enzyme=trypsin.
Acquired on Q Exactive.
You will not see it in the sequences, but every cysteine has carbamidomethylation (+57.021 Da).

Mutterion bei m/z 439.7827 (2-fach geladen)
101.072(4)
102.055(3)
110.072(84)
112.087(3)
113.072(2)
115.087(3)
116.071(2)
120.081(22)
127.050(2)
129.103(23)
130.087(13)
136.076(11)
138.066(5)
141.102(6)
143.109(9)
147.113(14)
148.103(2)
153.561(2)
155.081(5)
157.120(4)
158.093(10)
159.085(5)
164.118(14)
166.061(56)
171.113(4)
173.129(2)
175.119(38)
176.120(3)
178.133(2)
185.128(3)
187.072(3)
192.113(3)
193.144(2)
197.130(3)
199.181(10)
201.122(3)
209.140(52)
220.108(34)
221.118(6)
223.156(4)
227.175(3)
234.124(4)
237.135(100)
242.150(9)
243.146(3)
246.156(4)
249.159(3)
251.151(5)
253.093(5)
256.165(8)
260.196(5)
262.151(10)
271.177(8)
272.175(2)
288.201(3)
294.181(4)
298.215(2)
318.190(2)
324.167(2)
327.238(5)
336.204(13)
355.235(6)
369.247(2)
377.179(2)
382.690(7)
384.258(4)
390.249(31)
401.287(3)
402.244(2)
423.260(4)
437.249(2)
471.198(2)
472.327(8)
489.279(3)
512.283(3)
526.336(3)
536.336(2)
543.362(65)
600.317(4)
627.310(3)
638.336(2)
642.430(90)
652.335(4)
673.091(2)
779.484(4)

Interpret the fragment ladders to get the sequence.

The precursor has m/z 439.7827 and charge 2+, which gives a neutral mass of 877.551 Da.

y ladder as read from the C-terminus, with water plus a proton (19.018) as the base:
y1 175.119: +156.101 = R
y2 288.201: +113.082 = L/I
y3 401.287: +113.086 = L/I
y4 472.327: +71.040 = A
y5 543.362: +71.035 = A
y6 642.430: +99.068 = V
y7 779.484: +137.054 = H
Delta (MH+ - last y): 99.07 = V

b ions in order from the N-terminus, measured from a proton (1.007):
b2 237.135: +236.128 = possibly H + V (order not shown)
b3 336.204: +99.069 = V

VHVAALLR, calculated mass 877.550 Da, is the peptide that was matched. These steps cannot tell L from I.

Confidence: 0.99
Annotation: 175.119 is y1; 288.201 is y2; 401.287 is y3; 472.327 is y4; 543.362 is y5; 642.430 is y6; 779.484 is y7; 390.249 is y7(2+); 237.135 is b2; 336.204 is b3; 158.093 is y1-NH3; 271.177 is y2-NH3; 384.258 is y3-NH3; 526.336 is y5-NH3; 318.190 is b3-H2O; 209.140 is a2; 171.113 is int(VA); 185.128 is int(AL); 199.181 is int(LL-CO); 227.175 is int(LL); 242.150 is int(VAA); 256.165 is int(AAL); 298.215 is int(ALL); 355.235 is int(VAAL); 369.247 is int(AALL); 110.072 is Imm-H; 112.087 is Imm-R-NH3; 176.120 is y1 13C